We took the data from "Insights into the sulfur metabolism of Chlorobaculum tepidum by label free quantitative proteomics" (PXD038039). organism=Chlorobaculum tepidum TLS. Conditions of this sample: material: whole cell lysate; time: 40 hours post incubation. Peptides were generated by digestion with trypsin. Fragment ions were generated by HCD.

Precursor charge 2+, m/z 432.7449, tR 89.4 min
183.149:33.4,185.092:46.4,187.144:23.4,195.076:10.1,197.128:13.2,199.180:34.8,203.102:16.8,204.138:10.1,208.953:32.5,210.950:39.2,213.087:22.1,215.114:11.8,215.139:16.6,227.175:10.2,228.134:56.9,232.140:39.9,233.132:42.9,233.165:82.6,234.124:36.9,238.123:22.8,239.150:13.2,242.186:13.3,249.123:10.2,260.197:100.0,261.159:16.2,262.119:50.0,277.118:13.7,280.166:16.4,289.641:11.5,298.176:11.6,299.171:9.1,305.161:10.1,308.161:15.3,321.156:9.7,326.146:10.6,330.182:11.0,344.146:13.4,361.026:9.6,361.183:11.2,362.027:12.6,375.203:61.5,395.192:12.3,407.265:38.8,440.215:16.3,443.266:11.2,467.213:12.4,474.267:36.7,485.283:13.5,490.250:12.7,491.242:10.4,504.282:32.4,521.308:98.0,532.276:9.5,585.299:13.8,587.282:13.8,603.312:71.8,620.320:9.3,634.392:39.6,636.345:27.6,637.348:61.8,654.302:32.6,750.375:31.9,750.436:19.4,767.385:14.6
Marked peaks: 260.20 y2 | 521.31 y4 | 375.20 int(INF) | 634.39 y5 | 407.27 y3 | 504.28 y4-17 | 213.09 b2-18 | 203.10 a2 | 440.22 b4-18 | 261.16 y4(2+) | 587.28 b5-18 | 242.19 y2-18
Best candidate: ETINFIK - 95%
Mods: none
Theoretical neutral mass: 863.4753 Da
Share of listed intensity explained: 28%
Residues whose order the peaks leave open: E1-T2, I6-K7
Likely interfering peptide: LFEIEGR (2+), giving 232.14 y2 | 361.18 y3 | 474.27 y4 | 603.31 y5 | 750.38 y6